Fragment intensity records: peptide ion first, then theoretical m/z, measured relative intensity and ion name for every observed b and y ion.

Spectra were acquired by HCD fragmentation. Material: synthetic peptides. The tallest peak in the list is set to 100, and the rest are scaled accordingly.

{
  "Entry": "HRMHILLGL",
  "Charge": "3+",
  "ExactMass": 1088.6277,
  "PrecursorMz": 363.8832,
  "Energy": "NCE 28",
  "mzs": [132.102,189.123,281.637,338.179,394.721,451.263,479.774,562.267,675.351,788.435],
  "intensities": [47,30,50,100,60,6,13,93,33,9],
  "ion": ["y1+","y2+","b4++","b5++","b6++","b7++","b8++","b4+","b5+","b6+"]
}

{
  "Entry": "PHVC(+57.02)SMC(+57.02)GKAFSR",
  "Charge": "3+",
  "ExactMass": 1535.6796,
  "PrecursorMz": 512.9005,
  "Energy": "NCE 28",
  "mzs": [175.119,235.119,262.151,291.129,304.679,333.190,334.187,409.219,413.205,478.726,480.257,494.218,522.242,564.741,581.250,602.257,608.352,651.791,665.373,712.291,720.321,825.404,872.321,929.343,956.444,1043.476,1203.507],
  "intensities": [5,53,2,1,2,5,6,8,7,4,29,2,9,2,6,47,3,100,14,7,26,8,3,4,4,8,2],
  "ion": ["y1+","b2+","y2+","b5++","y5++","y6++","b3+","y3+","y7++","y8++","y4+","b4+","y9++","b10++","b5+","y10++","y5+","y11++","y6+","b6+","y12++","y7+","b7+","b8+","y8+","y9+","y10+"]
}

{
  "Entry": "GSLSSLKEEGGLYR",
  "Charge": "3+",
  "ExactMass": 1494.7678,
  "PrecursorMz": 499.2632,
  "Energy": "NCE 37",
  "mzs": [145.061,175.119,258.145,338.182,476.248,565.309,619.822,694.352,823.394,951.489],
  "intensities": [8,100,29,9,30,44,25,40,87,40],
  "ion": ["b2+","y1+","b3+","y2+","y8++","y5+","y11++","y6+","y7+","y8+"]
}

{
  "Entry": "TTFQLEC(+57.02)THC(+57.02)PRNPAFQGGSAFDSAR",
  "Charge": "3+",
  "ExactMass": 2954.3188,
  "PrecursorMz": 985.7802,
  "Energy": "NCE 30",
  "mzs": [175.119,203.103,246.156,333.188,350.171,377.180,448.215,478.230,591.314,595.283,655.810,666.321,720.356,753.353,766.343,790.882,810.374,823.364,839.408,867.396,907.409,919.424,981.435,987.953,995.454,1038.477,1044.973,1073.483,1118.492,1118.494,1142.522,1183.013,1213.560,1239.556,1278.524,1303.585,1310.612,1312.076,1377.119,1424.655],
  "intensities": [14,35,2,85,7,9,6,35,13,2,7,6,7,4,5,6,11,10,86,37,15,100,30,38,20,26,5,2,48,48,17,39,2,25,11,9,14,3,2,3],
  "ion": ["y1+","b2+","y2+","y3+","b3+","y7++","y4+","b4+","b5+","y5+","y13++","y6+","b6+","y7+","b12++","y15++","y8+","b13++","y16++","y9+","b15++","y17++","b8+","y18++","y10+","y19++","b17++","b18++","y20++","b9+","y11+","y21++","y12+","y22++","b10+","y23++","y13+","b23++","y24++","y14+"]
}

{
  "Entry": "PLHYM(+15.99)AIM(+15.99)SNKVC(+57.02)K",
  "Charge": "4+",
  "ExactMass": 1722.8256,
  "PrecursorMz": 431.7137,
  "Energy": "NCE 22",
  "mzs": [136.075,147.113,174.605,211.144,256.137,307.143,329.655,348.203,365.173,406.212,421.715,440.214,441.712,459.551,495.233,498.254,505.237,511.266,526.581,533.773,542.932,595.770,607.291,648.350,659.818,688.822,729.339,842.423,882.417],
  "intensities": [100,7,2,1,3,4,11,14,4,9,7,1,10,20,8,11,8,5,3,23,39,2,9,3,2,5,4,2,1],
  "ion": ["imm Y","y1+","b3++","b2+","b4++","y2+","b5++","b3+","b6++","y3+","b7++","b11+++","y7++","y11+++","b8++","y8++","y12+++","b4+","b13+++","y9++","y13+++","b10++","y10++","y5+","b11++","y11++","b6+","b7+","y7+"]
}

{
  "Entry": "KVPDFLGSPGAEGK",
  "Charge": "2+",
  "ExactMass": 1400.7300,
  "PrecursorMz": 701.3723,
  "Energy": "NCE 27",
  "mzs": [204.134,228.171,333.177,440.250,558.288,587.319,587.791,637.325,645.320,700.403,702.342,815.426,844.456,962.494,1069.568,1077.521,1174.574,1198.610,1255.632,1273.642],
  "intensities": [8,23,3,4,19,1,100,16,6,3,34,11,2,17,1,7,95,4,1,5],
  "ion": ["y2+","b2+","y3+","b4+","y6+","b5+","y12++","y13++","y7+","b6+","y8+","y9+","b8+","y10+","b11+","y11+","y12+","b12+","b13+","y13+"]
}

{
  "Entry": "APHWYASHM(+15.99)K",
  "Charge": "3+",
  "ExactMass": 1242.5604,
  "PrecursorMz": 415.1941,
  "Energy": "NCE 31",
  "mzs": [147.113,169.097,216.107,259.623,294.148,295.142,306.156,328.153,376.673,431.207,469.713,492.235,518.239,538.243,586.769,589.276,655.299,726.336,752.340,938.419],
  "intensities": [15,52,24,30,87,19,31,10,11,67,18,14,100,88,29,71,34,4,54,41],
  "ion": ["y1+","b2+","y3++","y4++","y2+","y5++","b3+","b5++","y6++","y3+","y7++","b4+","y4+","y8++","y9++","y5+","b5+","b6+","y6+","y7+"]
}

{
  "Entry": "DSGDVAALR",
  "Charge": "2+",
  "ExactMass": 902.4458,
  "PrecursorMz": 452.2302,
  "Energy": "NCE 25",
  "mzs": [175.119,203.066,260.088,265.176,288.203,322.690,351.201,359.240,375.115,394.717,430.277,474.183,529.346,545.220,616.257,644.373,701.394,729.341,788.426],
  "intensities": [9,35,10,3,8,1,1,26,34,3,100,8,48,2,1,23,76,1,1],
  "ion": ["y1+","b2+","b3+","y5++","y2+","y6++","y7++","y3+","b4+","y8++","y4+","b5+","y5+","b6+","b7+","y6+","y7+","b8+","y8+"]
}

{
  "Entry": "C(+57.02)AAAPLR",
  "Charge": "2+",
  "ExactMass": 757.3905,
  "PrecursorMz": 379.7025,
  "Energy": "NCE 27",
  "mzs": [175.119,232.075,303.112,385.256,456.293,527.330,598.367],
  "intensities": [11,23,22,32,26,100,27],
  "ion": ["y1+","b2+","b3+","y3+","y4+","y5+","y6+"]
}